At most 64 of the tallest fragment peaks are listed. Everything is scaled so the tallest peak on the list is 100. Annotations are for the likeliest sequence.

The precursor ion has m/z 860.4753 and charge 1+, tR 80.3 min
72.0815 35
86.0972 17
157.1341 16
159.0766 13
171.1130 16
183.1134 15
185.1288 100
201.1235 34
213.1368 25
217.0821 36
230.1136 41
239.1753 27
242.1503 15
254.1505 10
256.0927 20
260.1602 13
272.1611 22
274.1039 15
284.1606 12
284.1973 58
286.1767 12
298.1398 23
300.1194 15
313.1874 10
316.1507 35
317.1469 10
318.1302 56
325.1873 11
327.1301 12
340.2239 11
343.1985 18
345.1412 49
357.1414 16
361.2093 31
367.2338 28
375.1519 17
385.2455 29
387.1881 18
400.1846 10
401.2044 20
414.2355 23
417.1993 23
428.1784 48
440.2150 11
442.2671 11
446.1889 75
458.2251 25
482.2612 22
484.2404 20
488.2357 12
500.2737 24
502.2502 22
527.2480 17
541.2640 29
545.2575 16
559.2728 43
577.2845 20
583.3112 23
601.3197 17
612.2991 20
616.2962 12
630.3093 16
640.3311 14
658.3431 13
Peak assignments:
260.1602  y3
361.2093  y4
577.2845  y6
185.1288  b2
284.1973  b3
385.2455  b4
500.2737  b5
601.3197  b6
658.3431  b7
242.1503  y3-H2O
343.1985  y4-H2O
458.2251  y5-H2O
559.2728  y6-H2O
367.2338  b4-H2O
482.2612  b5-H2O
583.3112  b6-H2O
640.3311  b7-H2O
157.1341  a2
230.1136  int. TGA
254.1505  int. AVT-H2O
256.0927  int. DTG-H2O
272.1611  int. AVT
274.1039  int. DTG
298.1398  int. VTD-H2O
300.1194  int. TDT-H2O
316.1507  int. VTD
318.1302  int. TDT
345.1412  int. DTGA
375.1519  int. TDTG
387.1881  int. AVTD
417.1993  int. VTDT
72.0815  immonium V
86.0972  immonium L/I
Interpretation: LAVTDTGAL
Certainty: 99%
Other possibilities: none found
PTMs: none; Chemical formula: C37H65N9O14; Theoretical neutral mass: 859.4651 Da; Cleavages seen: 6 of 8; From protein: tRNA (34-2'-O)-methyltransferase regulator WDR6 (WDR6, Q9NNW5); Residues: 363-371; Order taken from the database: L1-A2, A8-L9

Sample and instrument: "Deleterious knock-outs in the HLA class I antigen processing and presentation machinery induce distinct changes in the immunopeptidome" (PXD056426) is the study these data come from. Taxon: Homo sapiens. HLA-I complexes immunoprecipitated with cross-linked W6/32 antibody from 10^8 cells, C18 desalting, iRT spike-in; Easy-nLC 1200 with 450 mm C18 column, 120 min gradient, Q Exactive HF-X, DDA Top20 and DIA. Sample details: strain: HAP1; material: cultured cells; extract: HLA class I immunopeptides (W6/32 immunoprecipitation). Protease treatment was omitted before the peptides were measured. Ions fragmented via HCD.